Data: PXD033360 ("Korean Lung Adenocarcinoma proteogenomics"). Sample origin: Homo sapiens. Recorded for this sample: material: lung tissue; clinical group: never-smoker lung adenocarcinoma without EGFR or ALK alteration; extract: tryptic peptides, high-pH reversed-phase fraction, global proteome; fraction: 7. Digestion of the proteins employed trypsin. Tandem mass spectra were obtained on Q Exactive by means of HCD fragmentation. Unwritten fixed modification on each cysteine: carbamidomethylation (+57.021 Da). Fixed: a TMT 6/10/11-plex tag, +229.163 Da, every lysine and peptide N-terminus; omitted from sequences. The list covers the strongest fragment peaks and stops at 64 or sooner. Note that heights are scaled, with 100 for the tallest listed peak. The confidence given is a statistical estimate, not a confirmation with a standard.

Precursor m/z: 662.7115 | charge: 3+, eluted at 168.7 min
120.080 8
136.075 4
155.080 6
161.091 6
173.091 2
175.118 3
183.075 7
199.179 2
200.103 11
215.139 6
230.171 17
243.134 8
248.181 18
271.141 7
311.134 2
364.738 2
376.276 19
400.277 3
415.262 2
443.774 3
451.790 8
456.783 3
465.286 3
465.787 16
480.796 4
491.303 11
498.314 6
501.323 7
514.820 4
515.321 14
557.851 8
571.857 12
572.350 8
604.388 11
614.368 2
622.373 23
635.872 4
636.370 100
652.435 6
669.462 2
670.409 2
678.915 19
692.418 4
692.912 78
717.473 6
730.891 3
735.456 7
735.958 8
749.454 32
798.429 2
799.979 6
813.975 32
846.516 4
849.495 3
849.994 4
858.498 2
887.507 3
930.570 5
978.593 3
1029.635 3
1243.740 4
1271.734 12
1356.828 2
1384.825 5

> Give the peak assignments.
120.08	imm F
155.08	internal PG
161.09	y2
173.09	internal TA
200.10	internal AQ
215.14	internal EL-CO
230.17	whole tag
243.13	internal EL
271.14	y3-H2O
400.28	b2
498.31	b8^2+
636.37	b10^2+
652.44	b4-NH3
669.46	b4
692.91	b11^2+
749.45	b12^2+
813.98	b13^2+
849.50	b14^2+
849.99	b14^2+ isotope
978.59	b8-NH3
1243.74	a10
1271.73	b10
1356.83	a11
1384.83	b11

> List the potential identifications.
GIIRPGTAFELLEAQAA - 99%

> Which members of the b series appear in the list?
b2, b4, b8, b10, b11, b12, b13 and b14.

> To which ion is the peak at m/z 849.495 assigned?
At m/z 849.495: b14^2+, corresponding to the first 14 residues (GIIRPGTAFELLEA), charge 2+.

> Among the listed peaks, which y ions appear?
y2.

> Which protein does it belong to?
Plectin (PLEC, Q15149), residues 4093 to 4109.